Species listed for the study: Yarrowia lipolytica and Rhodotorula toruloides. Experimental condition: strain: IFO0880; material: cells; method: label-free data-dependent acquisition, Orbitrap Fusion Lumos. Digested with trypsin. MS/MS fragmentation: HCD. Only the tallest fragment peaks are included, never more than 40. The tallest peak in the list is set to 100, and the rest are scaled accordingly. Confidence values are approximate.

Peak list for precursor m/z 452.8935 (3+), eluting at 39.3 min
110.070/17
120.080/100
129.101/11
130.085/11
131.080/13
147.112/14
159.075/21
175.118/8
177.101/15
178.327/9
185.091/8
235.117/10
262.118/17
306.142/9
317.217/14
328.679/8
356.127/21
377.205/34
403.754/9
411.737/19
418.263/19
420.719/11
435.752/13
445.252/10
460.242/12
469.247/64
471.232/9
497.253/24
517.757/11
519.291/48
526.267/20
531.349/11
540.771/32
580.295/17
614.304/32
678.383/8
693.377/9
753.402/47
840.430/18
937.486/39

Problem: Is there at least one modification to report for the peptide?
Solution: The answer is no.

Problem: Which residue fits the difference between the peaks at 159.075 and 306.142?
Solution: The two peaks differ by 147.067; this matches phenylalanine (F), residue mass 147.068.

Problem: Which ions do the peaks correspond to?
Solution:
y1 +K	147.112
y5	519.291
y6^2+ +H	328.679
y7 +P	753.402
y7^2+	377.205
y8 +S	840.430
y8^2+	420.719
y9 +P	937.486
y9^2+	469.247
y10^2+ +N	526.267
b2 +TG	159.075
b3 +F	306.142
y1-H2O	129.101
y1-NH3	130.085
y9-H2O^2+	460.242
y10-NH3^2+	517.757
a2	131.080
internal PS	185.091
internal PH	235.117
internal FN	262.118
H immonium	110.070
F immonium	120.080

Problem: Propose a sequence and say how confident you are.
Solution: TGFNPSPHPFGAK
Probability correct: 99%
Not ruled out: nothing close

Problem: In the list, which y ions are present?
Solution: y1, y5, y6, y7, y8, y9 and y10.

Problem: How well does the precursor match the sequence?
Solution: With a calculated m/z of 452.8947, the error comes to -2.6 ppm.